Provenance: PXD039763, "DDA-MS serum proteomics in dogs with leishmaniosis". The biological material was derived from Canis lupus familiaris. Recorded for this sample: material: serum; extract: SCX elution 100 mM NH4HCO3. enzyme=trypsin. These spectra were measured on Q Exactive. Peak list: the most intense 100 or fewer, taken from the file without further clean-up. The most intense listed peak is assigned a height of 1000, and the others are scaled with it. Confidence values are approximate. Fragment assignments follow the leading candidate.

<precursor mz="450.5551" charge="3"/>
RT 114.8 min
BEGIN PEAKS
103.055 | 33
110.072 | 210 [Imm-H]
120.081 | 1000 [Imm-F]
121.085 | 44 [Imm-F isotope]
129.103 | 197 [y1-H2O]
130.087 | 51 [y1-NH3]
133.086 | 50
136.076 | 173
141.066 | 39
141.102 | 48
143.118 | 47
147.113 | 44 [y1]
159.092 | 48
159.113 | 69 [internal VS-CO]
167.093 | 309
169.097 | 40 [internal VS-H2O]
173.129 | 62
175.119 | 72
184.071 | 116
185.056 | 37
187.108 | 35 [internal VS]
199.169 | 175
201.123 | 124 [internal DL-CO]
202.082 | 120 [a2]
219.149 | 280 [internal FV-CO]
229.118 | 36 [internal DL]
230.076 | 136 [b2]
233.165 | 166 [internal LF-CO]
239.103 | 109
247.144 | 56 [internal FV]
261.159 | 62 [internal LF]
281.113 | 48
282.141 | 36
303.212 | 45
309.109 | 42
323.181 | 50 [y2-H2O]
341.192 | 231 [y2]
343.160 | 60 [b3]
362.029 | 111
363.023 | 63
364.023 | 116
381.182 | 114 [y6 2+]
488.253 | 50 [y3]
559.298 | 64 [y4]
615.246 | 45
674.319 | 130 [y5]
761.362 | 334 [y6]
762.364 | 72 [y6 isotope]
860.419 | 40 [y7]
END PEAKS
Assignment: NDLFVSDAFH[Carbamidomethyl]K
Match confidence: 0.90
PTMs: carbamidomethylation on H10
Chemical formula: C61H88N16O19
Calculated monoisotopic mass: 1348.6412 Da
Matched intensity: 68%
Backbone bonds with an ion: 9 of 10
Observed mass: 1348.643 Da
Residues the ladder does not order: N1-D2